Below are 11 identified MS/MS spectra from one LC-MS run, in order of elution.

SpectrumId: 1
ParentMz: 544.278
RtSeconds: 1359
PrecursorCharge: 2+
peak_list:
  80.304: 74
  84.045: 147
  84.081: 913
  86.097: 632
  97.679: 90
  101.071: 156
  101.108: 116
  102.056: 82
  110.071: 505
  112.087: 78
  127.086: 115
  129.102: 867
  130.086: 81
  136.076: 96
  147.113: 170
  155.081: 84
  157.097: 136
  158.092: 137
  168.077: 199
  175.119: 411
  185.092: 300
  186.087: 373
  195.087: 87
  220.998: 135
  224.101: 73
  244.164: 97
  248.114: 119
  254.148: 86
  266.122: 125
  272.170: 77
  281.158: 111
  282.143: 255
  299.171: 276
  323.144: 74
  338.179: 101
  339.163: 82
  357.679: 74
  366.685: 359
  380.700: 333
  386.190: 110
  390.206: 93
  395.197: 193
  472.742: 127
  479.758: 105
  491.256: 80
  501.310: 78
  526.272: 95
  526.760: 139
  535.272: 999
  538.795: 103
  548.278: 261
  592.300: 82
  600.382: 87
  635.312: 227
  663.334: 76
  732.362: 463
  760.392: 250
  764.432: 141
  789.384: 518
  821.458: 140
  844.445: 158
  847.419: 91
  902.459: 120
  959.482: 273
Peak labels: 175.119 (y1 +R) | 390.206 (y4 +SGA) | 491.256 (y5 +T) | 548.278 (y6 +G) | 635.312 (y7 +S) | 732.362 (y8 +P) | 366.685 (y8²⁺) | 789.384 (y9 +G) | 395.197 (y9²⁺) | 902.459 (y10 +L) | 959.482 (y11 +G) | 186.087 (b2 +QG) | 299.171 (b3 +L) | 357.679 (y8-H2O²⁺) | 386.190 (y9-H2O²⁺) | 168.077 (b2-H2O) | 281.158 (b3-H2O) | 282.143 (b3-NH3) | 338.179 (b4-H2O) | 339.163 (b4-NH3) | 101.071 (a1) | 158.092 (a2) | 535.272 (p-H2O²⁺) | 127.086 (int(GP-CO)) | 155.081 (int(GP)) | 157.097 (int(PS-CO)) | 185.092 (int(PS)) | 84.045 (immonium Q-NH3) | 86.097 (immonium L/I) | 112.087 (immonium R-NH3)
Peptide call: QGLGPSGTSGAR [99%]
Mods: none
Theoretical neutral mass: 1086.5418 Da
Bonds covered: 9 of 11
Protein match: General transcription factor 3C polypeptide 5 (GTF3C5, Q9Y5Q8)
Protein positions: 368-379

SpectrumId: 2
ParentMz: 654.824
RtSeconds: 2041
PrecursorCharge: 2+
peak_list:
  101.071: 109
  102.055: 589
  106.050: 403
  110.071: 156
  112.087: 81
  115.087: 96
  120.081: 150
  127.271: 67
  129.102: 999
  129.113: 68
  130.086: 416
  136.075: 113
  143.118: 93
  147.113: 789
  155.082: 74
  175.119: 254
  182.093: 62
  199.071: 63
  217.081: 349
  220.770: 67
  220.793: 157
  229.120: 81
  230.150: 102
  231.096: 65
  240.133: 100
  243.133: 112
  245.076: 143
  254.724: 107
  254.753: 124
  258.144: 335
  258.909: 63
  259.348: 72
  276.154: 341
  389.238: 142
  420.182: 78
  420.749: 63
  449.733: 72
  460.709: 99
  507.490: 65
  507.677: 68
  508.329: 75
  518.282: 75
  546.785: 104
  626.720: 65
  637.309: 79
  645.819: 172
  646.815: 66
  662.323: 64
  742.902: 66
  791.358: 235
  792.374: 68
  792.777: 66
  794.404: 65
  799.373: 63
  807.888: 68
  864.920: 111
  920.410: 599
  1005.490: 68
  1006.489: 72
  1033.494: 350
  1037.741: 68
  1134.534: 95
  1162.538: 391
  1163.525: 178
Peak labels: 147.113 (y1 +K) | 276.154 (y2 +E) | 389.238 (y3 +L) | 518.282 (y4 +E) | 546.785 (y9²⁺) | 217.081 (b2 +SE) | 662.323 (b6) | 791.358 (b7 +E) | 920.410 (b8 +E) | 460.709 (b8²⁺) | 1033.494 (b9 +L) | 1162.538 (b10 +E) | 129.102 (y1-H2O) | 130.086 (y1-NH3) | 258.144 (y2-H2O) | 199.071 (b2-H2O) | 1134.534 (a10) | 645.819 (p-H2O²⁺) | 243.133 (int(EL)) | 102.055 (immonium E) | 112.087 (immonium R-NH3) | 120.081 (immonium F) | 129.113 (immonium R)
Peptide call: SERAAFEELEK [99%]
Mods: none
Theoretical neutral mass: 1307.6357 Da
Bonds covered: 6 of 10
Protein match: Golgin subfamily A member 4 (GOLGA4, Q13439)
Protein positions: 408-418

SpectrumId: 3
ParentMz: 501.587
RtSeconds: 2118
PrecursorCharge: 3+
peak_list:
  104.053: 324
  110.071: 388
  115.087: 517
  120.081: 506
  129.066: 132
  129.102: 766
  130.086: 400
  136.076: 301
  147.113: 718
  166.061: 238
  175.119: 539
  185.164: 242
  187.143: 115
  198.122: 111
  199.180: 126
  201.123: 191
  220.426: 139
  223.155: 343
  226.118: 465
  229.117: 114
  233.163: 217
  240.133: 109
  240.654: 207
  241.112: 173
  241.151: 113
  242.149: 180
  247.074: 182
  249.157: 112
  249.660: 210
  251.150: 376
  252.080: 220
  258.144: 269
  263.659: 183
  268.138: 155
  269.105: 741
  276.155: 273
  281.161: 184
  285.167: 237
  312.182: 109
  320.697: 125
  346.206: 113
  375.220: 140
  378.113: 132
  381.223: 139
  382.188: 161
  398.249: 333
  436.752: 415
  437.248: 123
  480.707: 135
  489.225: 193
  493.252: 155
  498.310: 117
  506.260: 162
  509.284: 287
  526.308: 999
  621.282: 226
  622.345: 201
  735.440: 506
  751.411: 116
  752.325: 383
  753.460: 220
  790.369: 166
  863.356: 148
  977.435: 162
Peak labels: 147.113 (y1 +K) | 276.155 (y2 +E) | 375.220 (y3 +V) | 506.260 (y4 +M) | 621.282 (y5 +D) | 752.325 (y6 +M) | 977.435 (y8 +PQ) | 489.225 (y8²⁺) | 285.167 (b2 +QR) | 398.249 (b3 +I) | 526.308 (b4 +Q) | 263.659 (b4²⁺) | 312.182 (b5²⁺ +P) | 751.411 (b6 +Q) | 129.102 (y1-H2O) | 130.086 (y1-NH3) | 258.144 (y2-H2O) | 863.356 (y7-NH3) | 480.707 (y8-NH3²⁺) | 268.138 (b2-NH3) | 381.223 (b3-NH3) | 509.284 (b4-NH3) | 498.310 (a4) | 378.113 (int(MDM)) | 104.053 (immonium M)
Peptide call: QRIQPQMDMVEK [99%]
Mods: none
Theoretical neutral mass: 1501.7381 Da
Bonds covered: 10 of 11
Protein match: Ketosamine-3-kinase (FN3KRP, Q9HA64)
Protein positions: 171-182

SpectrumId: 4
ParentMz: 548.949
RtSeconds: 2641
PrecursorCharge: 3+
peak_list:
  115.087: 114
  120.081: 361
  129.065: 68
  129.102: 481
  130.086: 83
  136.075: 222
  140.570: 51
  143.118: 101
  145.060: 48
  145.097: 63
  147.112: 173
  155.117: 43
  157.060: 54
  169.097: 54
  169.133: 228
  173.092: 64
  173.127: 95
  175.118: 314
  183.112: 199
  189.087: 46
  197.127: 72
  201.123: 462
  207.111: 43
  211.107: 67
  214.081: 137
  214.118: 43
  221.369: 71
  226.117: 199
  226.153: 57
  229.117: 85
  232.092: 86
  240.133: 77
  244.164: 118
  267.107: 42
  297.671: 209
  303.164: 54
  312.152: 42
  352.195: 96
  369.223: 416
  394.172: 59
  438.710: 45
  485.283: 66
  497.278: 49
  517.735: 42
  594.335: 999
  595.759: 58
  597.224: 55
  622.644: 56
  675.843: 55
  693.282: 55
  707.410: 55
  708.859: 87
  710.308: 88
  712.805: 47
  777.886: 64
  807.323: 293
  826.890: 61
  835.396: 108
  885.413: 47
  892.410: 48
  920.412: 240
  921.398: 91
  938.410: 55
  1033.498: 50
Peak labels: 175.118 (y1 +R) | 369.223 (y3 +PP) | 497.278 (y4 +Q) | 594.335 (y5 +P) | 297.671 (y5²⁺) | 707.410 (y6 +L) | 708.859 (y12²⁺) | 229.117 (b2 +EV) | 938.410 (b8) | 352.195 (y3-NH3) | 211.107 (b2-H2O) | 693.282 (b6-H2O) | 807.323 (b7-H2O) | 920.412 (b8-H2O) | 921.398 (b8-NH3) | 1033.498 (b9-H2O) | 517.735 (b9-NH3²⁺) | 201.123 (a2) | 226.117 (int(PQ)) | 267.107 (int(EH))
Peptide call: EVSEEHNLLPQPPR [90%]
Mods: none
Theoretical neutral mass: 1643.8267 Da
Bonds covered: 6 of 13
Protein match: DNA polymerase delta subunit 2 (POLD2, P49005)
Protein positions: 110-123

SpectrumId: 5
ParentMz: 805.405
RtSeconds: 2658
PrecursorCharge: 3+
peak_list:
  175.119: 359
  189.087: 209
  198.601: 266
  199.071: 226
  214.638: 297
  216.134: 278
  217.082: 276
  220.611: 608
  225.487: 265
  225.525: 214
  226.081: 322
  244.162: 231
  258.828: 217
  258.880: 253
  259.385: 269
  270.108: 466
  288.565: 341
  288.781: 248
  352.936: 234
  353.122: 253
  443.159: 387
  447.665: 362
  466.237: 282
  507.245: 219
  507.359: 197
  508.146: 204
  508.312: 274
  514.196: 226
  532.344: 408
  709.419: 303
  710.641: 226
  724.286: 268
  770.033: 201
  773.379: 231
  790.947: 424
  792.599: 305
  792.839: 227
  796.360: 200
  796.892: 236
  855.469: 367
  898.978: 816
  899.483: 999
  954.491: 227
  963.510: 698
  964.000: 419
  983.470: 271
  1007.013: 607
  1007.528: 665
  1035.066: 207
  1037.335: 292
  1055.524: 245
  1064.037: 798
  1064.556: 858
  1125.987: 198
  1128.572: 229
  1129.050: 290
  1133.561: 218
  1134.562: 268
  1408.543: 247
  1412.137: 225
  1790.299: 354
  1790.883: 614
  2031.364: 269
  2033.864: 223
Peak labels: 532.344 (y5) | 709.419 (y13²⁺) | 790.947 (y14²⁺ +Y) | 855.469 (y15²⁺ +E) | 898.978 (y16²⁺ +S) | 963.510 (y17²⁺ +E) | 1007.013 (y18²⁺ +S) | 1064.037 (y19²⁺ +N) | 1128.572 (y20²⁺ +E) | 1134.562 (b21²⁺) | 954.491 (y17-H2O²⁺) | 1055.524 (y19-NH3²⁺) | 270.108 (b3-H2O) | 899.483 (y16²⁺ 13C)
Peptide call: ASENSESEYSRSEITLVGISKK [90%]
Mods: none
Theoretical neutral mass: 2413.1973 Da
Bonds covered: 10 of 21
Protein match: Putative RNA polymerase II subunit B1 CTD phosphatase RPAP2 (RPAP2, Q8IXW5)
Protein positions: 311-332

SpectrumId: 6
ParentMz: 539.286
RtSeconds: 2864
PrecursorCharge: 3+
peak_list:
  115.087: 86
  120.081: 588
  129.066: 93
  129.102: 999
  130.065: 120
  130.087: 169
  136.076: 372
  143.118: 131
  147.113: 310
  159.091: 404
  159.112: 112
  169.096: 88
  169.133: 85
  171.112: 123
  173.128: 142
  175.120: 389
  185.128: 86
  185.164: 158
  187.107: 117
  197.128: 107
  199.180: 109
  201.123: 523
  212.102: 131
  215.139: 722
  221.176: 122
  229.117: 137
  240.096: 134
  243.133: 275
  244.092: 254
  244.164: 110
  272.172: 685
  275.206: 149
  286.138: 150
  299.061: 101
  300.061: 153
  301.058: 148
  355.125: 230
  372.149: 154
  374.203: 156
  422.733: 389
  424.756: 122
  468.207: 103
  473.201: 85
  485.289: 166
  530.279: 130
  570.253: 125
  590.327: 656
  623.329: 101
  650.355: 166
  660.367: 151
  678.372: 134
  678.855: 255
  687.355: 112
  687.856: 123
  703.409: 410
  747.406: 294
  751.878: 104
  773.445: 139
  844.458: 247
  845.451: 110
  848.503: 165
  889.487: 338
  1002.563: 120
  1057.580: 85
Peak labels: 175.120 (y1 +R) | 590.327 (y5) | 703.409 (y6 +I) | 889.487 (y7 +W) | 1002.563 (y8 +L) | 623.329 (y10²⁺ +DQ) | 687.355 (y11²⁺ +Q) | 751.878 (y12²⁺ +E) | 243.133 (b2 +LE) | 678.855 (y11-NH3²⁺) | 468.207 (b4-H2O) | 215.139 (a2) | 372.149 (int(QDQ)) | 159.091 (immonium W) | 687.856 (y11²⁺ 13C)
Peptide call: LEQDQLWIGTKER [99%]
Mods: none
Theoretical neutral mass: 1614.8366 Da
Bonds covered: 8 of 12
Protein match: Ubiquitin domain-containing protein UBFD1 (UBFD1, O14562)
Protein positions: 235-247

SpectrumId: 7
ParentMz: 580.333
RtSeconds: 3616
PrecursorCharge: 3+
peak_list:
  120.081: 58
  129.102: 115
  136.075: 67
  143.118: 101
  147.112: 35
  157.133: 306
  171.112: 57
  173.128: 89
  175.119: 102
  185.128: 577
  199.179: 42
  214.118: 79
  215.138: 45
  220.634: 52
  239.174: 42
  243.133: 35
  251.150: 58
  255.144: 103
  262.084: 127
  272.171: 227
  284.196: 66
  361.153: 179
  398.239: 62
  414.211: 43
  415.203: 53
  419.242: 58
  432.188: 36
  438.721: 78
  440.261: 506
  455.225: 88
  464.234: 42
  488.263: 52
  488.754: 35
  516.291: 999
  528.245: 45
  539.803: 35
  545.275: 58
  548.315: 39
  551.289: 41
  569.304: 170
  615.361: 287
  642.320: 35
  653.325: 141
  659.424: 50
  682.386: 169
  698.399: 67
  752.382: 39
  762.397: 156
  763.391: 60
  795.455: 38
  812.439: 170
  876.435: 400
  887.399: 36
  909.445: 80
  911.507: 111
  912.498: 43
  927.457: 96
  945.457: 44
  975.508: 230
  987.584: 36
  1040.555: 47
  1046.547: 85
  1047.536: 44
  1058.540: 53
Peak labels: 147.112 (y1 +K) | 653.325 (y7) | 752.382 (y8 +V) | 659.424 (b5) | 987.584 (b9) | 129.102 (y1-H2O) | 136.075 (immonium Y)
Peptide call: LRYLILGSAVGGGYTAK [90%]
Mods: none
Theoretical neutral mass: 1737.9778 Da
Bonds covered: 4 of 16
Protein match: Dynamin-like GTPase OPA1, mitochondrial (OPA1, O60313)
Protein positions: 100-116
Another precursor seems to contribute: IHYLDTTTLIEPAPR [z=3] - 175.119 (y1) | 251.150 (b2) | 272.171 (y2) | 414.211 (b3) | 440.261 (y4) | 569.304 (y5) | 642.320 (b5) | 682.386 (y6) | 945.457 (b8) | 1058.540 (b9)

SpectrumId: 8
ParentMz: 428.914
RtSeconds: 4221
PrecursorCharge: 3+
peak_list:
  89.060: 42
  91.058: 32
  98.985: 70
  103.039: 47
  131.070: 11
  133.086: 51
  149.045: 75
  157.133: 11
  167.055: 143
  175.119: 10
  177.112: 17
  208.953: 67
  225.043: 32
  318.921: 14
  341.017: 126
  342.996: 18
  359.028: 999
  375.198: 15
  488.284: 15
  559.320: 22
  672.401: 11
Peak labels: 175.119 (y1 +R) | 375.198 (y3 +AE) | 488.284 (y4 +L) | 559.320 (y5 +A) | 672.401 (y6 +L)
Peptide call: GSAALGGVLALAER [90%]
Mods: none
Theoretical neutral mass: 1283.7197 Da
Bonds covered: 5 of 13
Protein match: Mitotic-spindle organizing protein 2A (MZT2A, Q6P582)
Protein positions: 111-124

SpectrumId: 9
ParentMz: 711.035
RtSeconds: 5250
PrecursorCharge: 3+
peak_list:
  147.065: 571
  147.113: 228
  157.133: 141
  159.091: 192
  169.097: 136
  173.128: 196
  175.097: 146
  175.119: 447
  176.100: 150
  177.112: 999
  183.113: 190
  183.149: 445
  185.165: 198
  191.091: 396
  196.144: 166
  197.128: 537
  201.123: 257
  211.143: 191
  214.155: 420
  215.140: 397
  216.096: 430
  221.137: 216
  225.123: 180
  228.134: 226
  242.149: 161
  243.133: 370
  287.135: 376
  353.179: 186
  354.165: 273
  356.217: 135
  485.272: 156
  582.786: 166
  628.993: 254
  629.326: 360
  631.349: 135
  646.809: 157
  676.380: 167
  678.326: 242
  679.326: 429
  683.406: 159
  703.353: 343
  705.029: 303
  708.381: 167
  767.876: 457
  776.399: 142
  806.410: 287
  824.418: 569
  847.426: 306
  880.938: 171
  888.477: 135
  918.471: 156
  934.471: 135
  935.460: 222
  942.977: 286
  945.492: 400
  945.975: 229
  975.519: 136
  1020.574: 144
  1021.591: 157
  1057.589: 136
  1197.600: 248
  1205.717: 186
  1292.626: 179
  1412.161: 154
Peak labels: 175.119 (y1 +R) | 678.326 (y6) | 806.410 (y7 +K) | 935.460 (y8 +E) | 1292.626 (y11 +EDL) | 646.809 (y11²⁺) | 703.353 (y12²⁺ +L) | 767.876 (y13²⁺ +E) | 824.418 (y14²⁺ +L) | 945.492 (y16²⁺ +EI) | 242.149 (b2 +QI) | 225.123 (b2-NH3) | 353.179 (b3-H2O) | 354.165 (b3-NH3) | 708.381 (b6-H2O) | 934.471 (b16-H2O²⁺) | 214.155 (a2) | 705.029 (p-H2O³⁺) | 356.217 (int(IEI))
Peptide call: QIEILELEDLEKECSLAR [99%]
Mods: none
Theoretical neutral mass: 2130.0878 Da
Bonds covered: 9 of 17
Protein match: Nuclear pore complex protein Nup160 (NUP160, Q12769)
Protein positions: 1174-1191

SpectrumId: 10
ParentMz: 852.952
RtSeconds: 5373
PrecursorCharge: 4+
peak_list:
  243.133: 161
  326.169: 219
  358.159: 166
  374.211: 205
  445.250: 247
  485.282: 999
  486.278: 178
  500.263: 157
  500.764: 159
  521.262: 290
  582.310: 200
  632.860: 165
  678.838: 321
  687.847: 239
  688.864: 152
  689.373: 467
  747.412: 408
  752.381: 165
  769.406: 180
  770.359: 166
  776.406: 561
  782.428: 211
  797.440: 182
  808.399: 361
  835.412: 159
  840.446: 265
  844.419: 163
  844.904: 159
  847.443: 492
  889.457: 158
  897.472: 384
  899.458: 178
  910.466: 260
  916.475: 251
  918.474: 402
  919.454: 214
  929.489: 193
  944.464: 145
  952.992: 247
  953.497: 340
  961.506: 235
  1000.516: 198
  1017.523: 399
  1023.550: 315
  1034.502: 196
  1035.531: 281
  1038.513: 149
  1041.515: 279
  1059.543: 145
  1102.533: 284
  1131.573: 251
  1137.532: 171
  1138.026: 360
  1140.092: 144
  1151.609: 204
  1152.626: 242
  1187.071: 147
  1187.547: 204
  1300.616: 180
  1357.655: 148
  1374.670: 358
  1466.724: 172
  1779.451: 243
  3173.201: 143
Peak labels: 374.211 (y3 +AQR) | 445.250 (y4 +A) | 582.310 (y5 +H) | 782.428 (y7 +SL) | 910.466 (y8 +Q) | 1023.550 (y9 +L) | 1151.609 (y10 +Q) | 632.860 (y11²⁺ +L) | 747.412 (y13²⁺ +TQ) | 840.446 (y15²⁺ +SV) | 897.472 (y16²⁺ +N) | 961.506 (y17²⁺ +Q) | 1140.092 (y20²⁺ +EDL) | 918.474 (y24³⁺) | 769.406 (b6) | 916.475 (b7 +F) | 1017.523 (b8 +T) | 1374.670 (b11 +IED) | 687.847 (b11²⁺) | 808.399 (b13²⁺ +LQ) | 952.992 (y17-NH3²⁺) | 1131.573 (y20-NH3²⁺) | 752.381 (b6-NH3) | 899.458 (b7-NH3) | 1000.516 (b8-NH3) | 500.263 (b8-H2O²⁺) | 500.764 (b8-NH3²⁺) | 1357.655 (b11-NH3) | 678.838 (b11-H2O²⁺) | 358.159 (int(IED)) | 953.497 (y17-NH3²⁺ 13C)
Peptide call: QELRELFTIEDLQNSVTQLQLQSLHAAQR [99%]
Mods: none
Theoretical neutral mass: 3407.7797 Da
Bonds covered: 18 of 28
Protein match: DNA excision repair protein ERCC-6-like (ERCC6L, Q2NKX8)
Protein positions: 622-650

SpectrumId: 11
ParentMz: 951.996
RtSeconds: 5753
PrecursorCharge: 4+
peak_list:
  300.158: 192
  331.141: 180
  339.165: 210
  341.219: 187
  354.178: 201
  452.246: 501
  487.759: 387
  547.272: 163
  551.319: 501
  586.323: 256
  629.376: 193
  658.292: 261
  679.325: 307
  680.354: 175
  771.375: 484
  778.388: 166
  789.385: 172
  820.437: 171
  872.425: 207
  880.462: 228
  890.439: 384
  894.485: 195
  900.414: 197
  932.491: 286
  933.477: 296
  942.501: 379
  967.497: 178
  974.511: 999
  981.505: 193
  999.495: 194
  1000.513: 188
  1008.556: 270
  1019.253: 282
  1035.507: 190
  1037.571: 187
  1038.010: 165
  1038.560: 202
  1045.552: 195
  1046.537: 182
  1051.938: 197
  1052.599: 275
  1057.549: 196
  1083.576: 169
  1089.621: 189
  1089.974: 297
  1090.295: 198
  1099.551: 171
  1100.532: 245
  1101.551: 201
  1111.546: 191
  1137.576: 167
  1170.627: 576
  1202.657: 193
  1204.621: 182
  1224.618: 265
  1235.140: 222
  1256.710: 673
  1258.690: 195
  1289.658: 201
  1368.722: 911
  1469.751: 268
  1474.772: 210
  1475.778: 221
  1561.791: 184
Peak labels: 679.325 (y6) | 778.388 (y7 +V) | 974.511 (y9 +PV) | 487.759 (y9²⁺) | 1170.627 (y11 +PV) | 1368.722 (y13 +PT) | 1469.751 (y14 +T) | 820.437 (y16²⁺ +AV) | 331.141 (b3 +AMQ) | 658.292 (b7) | 771.375 (b8 +I) | 1111.546 (b12) | 1224.618 (b13 +L) | 341.219 (int(GLAV))
Peptide call: AMQAAGQIPATALLPTM[+15.9949]TPDGLAVTPTPVPVVGSQMTR [90%]
Mods: oxidation on M17
Theoretical neutral mass: 3803.9624 Da
Bonds covered: 12 of 37
Protein match: Splicing factor U2AF 65 kDa subunit (U2AF2, P26368)
Protein positions: 109-146

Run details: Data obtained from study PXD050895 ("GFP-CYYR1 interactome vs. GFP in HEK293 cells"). This one is from Homo sapiens. Sample details: strain: HEK293; material: cell lysate; extract: GFP-Trap affinity pull-down. Proteolysis was carried out with trypsin. MS2 spectra: HCD, acquired on Q Exactive HF-X.